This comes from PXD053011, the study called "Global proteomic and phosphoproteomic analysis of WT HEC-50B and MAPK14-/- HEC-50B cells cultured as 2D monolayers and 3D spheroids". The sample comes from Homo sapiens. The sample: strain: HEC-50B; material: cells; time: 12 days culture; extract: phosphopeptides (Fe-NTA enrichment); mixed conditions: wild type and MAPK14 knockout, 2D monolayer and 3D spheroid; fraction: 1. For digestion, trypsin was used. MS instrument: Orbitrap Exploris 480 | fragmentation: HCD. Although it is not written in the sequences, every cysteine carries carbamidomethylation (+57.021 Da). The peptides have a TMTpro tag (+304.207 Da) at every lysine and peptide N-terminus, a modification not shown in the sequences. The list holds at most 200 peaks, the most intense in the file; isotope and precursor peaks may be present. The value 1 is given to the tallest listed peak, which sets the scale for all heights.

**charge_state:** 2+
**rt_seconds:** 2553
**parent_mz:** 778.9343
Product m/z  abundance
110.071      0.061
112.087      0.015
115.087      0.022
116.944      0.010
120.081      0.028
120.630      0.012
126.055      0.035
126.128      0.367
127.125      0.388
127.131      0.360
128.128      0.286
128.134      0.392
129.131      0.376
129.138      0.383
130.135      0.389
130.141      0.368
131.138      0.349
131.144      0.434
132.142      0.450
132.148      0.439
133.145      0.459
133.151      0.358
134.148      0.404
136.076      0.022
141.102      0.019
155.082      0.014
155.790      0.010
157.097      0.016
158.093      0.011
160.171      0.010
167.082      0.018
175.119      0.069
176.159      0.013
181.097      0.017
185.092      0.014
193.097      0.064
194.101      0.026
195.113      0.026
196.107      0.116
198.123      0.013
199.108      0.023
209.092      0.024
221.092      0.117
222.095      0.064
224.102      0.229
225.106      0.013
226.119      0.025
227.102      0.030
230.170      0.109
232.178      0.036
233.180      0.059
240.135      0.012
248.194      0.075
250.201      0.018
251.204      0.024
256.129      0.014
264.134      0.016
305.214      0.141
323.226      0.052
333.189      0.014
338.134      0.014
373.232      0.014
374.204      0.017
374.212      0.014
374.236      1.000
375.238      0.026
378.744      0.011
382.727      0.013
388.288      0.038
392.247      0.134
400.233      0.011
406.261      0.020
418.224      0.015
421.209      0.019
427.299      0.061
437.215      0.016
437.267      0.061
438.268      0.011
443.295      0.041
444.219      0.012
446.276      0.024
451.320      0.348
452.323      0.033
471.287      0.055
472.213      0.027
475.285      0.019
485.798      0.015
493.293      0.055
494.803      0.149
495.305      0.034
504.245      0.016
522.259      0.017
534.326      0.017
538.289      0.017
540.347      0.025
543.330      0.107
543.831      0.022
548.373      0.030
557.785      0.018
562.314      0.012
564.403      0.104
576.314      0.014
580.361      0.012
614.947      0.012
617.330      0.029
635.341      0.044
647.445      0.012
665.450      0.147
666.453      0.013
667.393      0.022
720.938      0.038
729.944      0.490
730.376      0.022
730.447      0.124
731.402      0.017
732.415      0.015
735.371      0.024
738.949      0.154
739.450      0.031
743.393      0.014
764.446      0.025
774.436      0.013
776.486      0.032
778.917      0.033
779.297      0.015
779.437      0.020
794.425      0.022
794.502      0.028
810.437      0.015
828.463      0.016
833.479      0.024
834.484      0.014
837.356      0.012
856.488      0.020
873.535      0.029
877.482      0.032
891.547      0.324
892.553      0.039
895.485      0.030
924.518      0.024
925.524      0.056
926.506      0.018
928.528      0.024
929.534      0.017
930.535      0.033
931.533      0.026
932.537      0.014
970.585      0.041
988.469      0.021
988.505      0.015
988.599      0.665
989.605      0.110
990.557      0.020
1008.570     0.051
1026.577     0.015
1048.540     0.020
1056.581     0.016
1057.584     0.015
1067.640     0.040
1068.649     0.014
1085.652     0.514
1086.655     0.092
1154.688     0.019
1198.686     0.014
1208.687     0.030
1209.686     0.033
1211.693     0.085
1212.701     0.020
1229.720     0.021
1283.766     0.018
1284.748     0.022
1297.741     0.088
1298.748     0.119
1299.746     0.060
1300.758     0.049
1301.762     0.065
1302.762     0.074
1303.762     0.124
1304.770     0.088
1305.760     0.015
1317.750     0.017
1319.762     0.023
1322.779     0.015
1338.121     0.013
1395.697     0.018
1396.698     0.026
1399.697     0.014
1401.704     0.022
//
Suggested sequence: S[Phospho]PPPETIK [0.90]; S[Phospho]PPPETLK [0.10]
Leucine and isoleucine cannot be told apart here.
PTMs: phosphorylation on S1
Explained intensity: 66%
Bond coverage: 6 of 7
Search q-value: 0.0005
Measured neutral mass: 1555.854 Da
Annotation (first sequence): y6 (988.599) | y7 (1085.652) | p-98^2 (729.944) | reporter ion (133.145) | reporter ion (132.142) | reporter ion (132.148) | reporter ion (131.144) | reporter ion (134.148) | reporter ion (128.134) | reporter ion (130.135) | reporter ion (127.125) | reporter ion (129.138) | reporter ion (129.131) | reporter ion (130.141) | reporter ion (126.128) | reporter ion (127.131) | reporter ion (133.151) | reporter ion (131.138) | y1 (451.320) | y5 (891.547) | reporter ion (128.128) | y6^2 (494.803) | y3 (665.450) | tag ion (305.214) | p-98^2+i (730.447) | y6+i (989.605) | y7^2 (543.330) | y2 (564.403) | y7+i (1086.655) | y5-18^2 (437.267) | b2-98 (471.287) | b7-98 (1008.570) | int PPPETI (635.341) | y6-18 (970.585) | y7-18 (1067.640) | y5+i (892.553) | y6^2+i (495.305) | y1+i (452.323) | y4-18 (776.486) | int PE (227.102) | b6-98 (895.485) | y5-18 (873.535) | b1 (472.213) | int PP (195.113) | int PE-18 (209.092) | y5^2 (446.276) | int PE-28 (199.108) | y7^2+i (543.831) | int PPPE (421.209) | y7-18^2 (534.326) | int PPPET (522.259) | int PPETI (538.289) | y6-18^2 (485.798) | y7-18+i (1068.649) | y3+i (666.453) | y3-18 (647.445) | a1 (444.219)